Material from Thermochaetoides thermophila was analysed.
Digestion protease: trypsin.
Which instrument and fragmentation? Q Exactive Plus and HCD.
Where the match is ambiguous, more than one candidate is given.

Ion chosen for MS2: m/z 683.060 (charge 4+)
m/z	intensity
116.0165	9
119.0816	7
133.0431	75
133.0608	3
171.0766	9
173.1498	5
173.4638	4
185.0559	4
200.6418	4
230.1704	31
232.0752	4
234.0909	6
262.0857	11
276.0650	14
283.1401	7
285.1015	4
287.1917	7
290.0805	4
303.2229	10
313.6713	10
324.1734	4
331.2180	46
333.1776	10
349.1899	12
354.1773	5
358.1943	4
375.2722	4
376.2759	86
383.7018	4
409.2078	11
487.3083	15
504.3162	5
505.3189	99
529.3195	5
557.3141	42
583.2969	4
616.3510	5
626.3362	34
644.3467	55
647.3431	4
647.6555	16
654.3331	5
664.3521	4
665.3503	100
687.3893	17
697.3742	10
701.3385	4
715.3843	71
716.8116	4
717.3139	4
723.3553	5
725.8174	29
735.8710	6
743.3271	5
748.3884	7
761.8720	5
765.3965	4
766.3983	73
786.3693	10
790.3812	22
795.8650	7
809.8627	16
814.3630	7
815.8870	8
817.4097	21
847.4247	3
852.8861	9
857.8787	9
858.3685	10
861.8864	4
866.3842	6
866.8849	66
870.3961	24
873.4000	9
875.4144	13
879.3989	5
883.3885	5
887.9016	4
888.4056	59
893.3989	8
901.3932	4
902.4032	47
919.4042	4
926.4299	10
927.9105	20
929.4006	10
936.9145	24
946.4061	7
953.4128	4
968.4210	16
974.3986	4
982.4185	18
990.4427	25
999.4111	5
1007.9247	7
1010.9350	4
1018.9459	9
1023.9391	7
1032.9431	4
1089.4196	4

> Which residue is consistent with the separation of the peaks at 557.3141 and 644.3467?
The gap is 87.0326, which matches serine (S), residue mass 87.0320.

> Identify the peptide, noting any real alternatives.
[+229.1629]-TPESAC[+57.0215]DC[+57.0215]GSRPANAC[+57.0215]TC[+57.0215]EK[+229.1629] (near certain)

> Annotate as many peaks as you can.
133.0431 (Imm-C(cam)), 230.1704 (tag ion), 232.0752 (int AC[+57.0215]), 234.0909 (int C[+57.0215]T-CO), 262.0857 (int C[+57.0215]T), 276.0650 (int C[+57.0215]D), 283.1401 (int PAN), 290.0805 (int C[+57.0215]E), 303.2229 (a1), 324.1734 (y3-H2O++), 331.2180 (b1), 333.1776 (y3++), 354.1773 (int PANA), 376.2759 (y1), 383.7018 (y4++), 487.3083 (y2-H2O), 505.3189 (y2), 529.3195 (a3), 557.3141 (b3), 616.3510 (a4), 626.3362 (b4-H2O), 644.3467 (b4), 647.3431 (y3-H2O), 665.3503 (y3), 687.3893 (a5), 697.3742 (b5-H2O), 715.3843 (b5), 716.8116 (b11-H2O++), 717.3139 (b11-H2O++ M+1), 725.8174 (b11++), 748.3884 (y4-H2O), 761.8720 (y11++), 766.3983 (y4), 790.3812 (y12++), 809.8627 (b13++), 847.4247 (a6), 857.8787 (b14-H2O++), 858.3685 (b14-NH3++), 861.8864 (y13-NH3++), 866.8849 (b14++), 870.3961 (y13++), 875.4144 (b6), 893.3989 (b15-H2O++), 902.4032 (b15++), 919.4042 (y14-NH3++), 926.4299 (y5), 927.9105 (y14++), 982.4185 (b16++), 990.4427 (b7), 999.4111 (y15-NH3++), 1007.9247 (y15++), 1023.9391 (b17-H2O++), 1032.9431 (b17++)

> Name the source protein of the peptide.
DUF7871 domain-containing protein (CTHT_0044590, G0S953, Chaetomium thermophilum), residues 70 to 89.

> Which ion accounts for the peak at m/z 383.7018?
Ion y4++ is the peak at m/z 383.7018: the last 4 residues (TCEK), charge 2+.

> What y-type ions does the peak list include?
y1, y2, y3, y4, y5, y11, y12, y13, y14 and y15.